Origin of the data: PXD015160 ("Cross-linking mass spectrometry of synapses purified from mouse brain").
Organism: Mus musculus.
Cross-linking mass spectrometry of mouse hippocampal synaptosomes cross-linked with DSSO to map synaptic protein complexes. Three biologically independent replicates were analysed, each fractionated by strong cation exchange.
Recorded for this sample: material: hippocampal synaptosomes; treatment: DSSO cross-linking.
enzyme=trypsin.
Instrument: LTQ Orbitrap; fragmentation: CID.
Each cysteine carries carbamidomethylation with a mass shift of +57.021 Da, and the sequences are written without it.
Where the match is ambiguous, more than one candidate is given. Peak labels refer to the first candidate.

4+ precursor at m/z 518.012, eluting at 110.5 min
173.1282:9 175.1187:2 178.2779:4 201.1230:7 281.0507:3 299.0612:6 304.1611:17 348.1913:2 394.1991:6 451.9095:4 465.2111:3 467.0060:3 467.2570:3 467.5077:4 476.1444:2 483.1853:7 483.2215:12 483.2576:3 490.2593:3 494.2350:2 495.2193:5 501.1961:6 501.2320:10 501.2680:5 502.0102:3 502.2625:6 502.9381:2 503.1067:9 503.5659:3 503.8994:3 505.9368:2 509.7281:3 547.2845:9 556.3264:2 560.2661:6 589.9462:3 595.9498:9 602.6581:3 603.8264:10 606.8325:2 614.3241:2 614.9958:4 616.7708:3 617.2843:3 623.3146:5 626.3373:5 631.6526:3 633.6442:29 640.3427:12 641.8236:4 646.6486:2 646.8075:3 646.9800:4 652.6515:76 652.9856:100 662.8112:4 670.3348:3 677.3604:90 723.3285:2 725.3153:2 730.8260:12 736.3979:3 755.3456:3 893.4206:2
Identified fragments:
652.9856: y16 3+ 13C
652.6515: y16 3+
633.6442: y15 3+
595.9498: y14 3+
394.1991: y6 2+
502.2625: p-CH4SO 4+ 13C
641.8236: b11 2+
670.3348: b12 2+
502.0102: p-CH4SO 4+
646.8075: y10 2+
617.2843: y4
893.4206: y14 2+
494.2350: int(ENIH)
Best hit: IGIENIHYLNDGLWHM(+15.99)K
Conf.: very low
Runners-up: IGIENIHYLNDGLW(+15.99)HMK [very low]
The fragments leave the site open.